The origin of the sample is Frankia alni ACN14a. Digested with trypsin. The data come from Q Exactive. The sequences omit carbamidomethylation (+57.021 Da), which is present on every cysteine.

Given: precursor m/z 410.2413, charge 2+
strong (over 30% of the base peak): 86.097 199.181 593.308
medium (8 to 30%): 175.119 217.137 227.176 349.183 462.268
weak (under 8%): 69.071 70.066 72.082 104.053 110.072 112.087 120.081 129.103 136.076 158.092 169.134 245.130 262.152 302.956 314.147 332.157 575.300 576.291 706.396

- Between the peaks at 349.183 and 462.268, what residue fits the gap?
  The gap is 113.085, which matches leucine or isoleucine (L/I), residue mass 113.084.

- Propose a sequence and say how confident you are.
    IIMISSR (very high)

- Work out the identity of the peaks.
  immonium L/I 86.097
immonium M 104.053
immonium R-17 112.087
y1-17 158.092
y1 175.119
a2 199.181
IM-28 internal 217.137
b2 227.176
IM internal 245.130
y2 262.152
y3-17 332.157
y3 349.183
y4 462.268
y5-18 575.300
y5 593.308
y6 706.396

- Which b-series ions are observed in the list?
  b2.

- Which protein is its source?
  3-oxacyl-ACP reductase (FRAAL0883, Q0RSB4), residues 130 to 136.

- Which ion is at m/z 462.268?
  The identity of the m/z 462.268 peak is y4: the last 4 residues (ISSR), charge 1+.